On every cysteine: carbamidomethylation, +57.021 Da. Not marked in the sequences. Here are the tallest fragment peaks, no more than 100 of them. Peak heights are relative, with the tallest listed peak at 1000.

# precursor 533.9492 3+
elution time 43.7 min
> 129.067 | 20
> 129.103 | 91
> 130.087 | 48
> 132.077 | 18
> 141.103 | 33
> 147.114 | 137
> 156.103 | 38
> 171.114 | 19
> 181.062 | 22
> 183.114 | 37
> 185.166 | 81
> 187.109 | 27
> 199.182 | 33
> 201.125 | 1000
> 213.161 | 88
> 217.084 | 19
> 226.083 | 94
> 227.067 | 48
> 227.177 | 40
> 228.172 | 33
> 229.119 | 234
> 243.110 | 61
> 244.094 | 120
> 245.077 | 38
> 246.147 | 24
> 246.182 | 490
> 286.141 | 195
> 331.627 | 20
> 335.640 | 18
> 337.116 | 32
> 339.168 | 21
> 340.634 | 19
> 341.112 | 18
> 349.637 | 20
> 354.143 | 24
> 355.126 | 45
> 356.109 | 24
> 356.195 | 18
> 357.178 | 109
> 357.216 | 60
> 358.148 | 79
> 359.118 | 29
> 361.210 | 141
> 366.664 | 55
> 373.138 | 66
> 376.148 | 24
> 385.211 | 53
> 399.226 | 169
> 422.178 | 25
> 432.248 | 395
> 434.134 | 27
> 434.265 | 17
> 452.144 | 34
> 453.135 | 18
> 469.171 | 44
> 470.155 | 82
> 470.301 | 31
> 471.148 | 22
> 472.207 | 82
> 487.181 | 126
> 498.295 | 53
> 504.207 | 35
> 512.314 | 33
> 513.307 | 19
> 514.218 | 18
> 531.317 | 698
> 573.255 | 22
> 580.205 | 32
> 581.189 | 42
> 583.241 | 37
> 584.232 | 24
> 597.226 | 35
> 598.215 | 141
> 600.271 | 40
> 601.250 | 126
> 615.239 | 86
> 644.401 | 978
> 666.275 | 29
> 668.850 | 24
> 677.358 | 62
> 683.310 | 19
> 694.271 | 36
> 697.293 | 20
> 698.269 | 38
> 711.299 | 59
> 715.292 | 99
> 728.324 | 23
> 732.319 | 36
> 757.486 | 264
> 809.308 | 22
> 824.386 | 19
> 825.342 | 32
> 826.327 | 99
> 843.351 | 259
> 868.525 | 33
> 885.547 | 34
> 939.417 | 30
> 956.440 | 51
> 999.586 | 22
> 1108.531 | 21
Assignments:
147.114  y(1) +K
246.182  y(2) +V
361.210  y(3) +D
432.248  y(4) +A
531.317  y(5) +V
644.401  y(6) +L
757.486  y(7) +L
885.547  y(8) +Q
999.586  y(9) +N
229.119  b(2) +DI
357.178  b(3) +Q
472.207  b(4) +D
601.250  b(5) +E
715.292  b(6) +N
843.351  b(7) +Q
956.440  b(8) +L
129.103  y(1)-H2O
130.087  y(1)-NH3
228.172  y(2)-H2O
513.307  y(5)-H2O
868.525  y(8)-NH3
677.358  y(12)-H2O 2+
339.168  b(3)-H2O
583.241  b(5)-H2O
698.269  b(6)-NH3
825.342  b(7)-H2O
826.327  b(7)-NH3
939.417  b(8)-NH3
201.125  a(2)
573.255  a(5)
171.114  int. VA
185.166  int. LV-CO
199.182  int. LL-CO
213.161  int. LV
217.084  int. DE-CO
227.067  int. DE-H2O
227.177  int. LL
243.110  int. NQ
244.094  int. QD
245.077  int. DE
286.141  int. VAD
355.126  int. QDE-H2O
356.195  int. NQL
373.138  int. QDE
385.211  int. VADV
399.226  int. LVAD
487.181  int. QDEN
Proposed peptide: DIQDENQLLVADVK
Match confidence: confident
Modifications: none
Molecular formula: C68H114N18O26
Monoisotopic mass: 1598.8152 Da
Precursor mass error: +6.6 ppm
Backbone bonds with an ion: 12 of 13
From protein: Syntaxin-11 (STX11, O75558)
Position in protein: 50-63
Organism: Homo sapiens
Neutral mass: 1598.826 Da
Stretches of unproven order: D1-I2

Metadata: Organism of origin: Homo sapiens. Digest: trypsin. MS2 fragmentation method: HCD.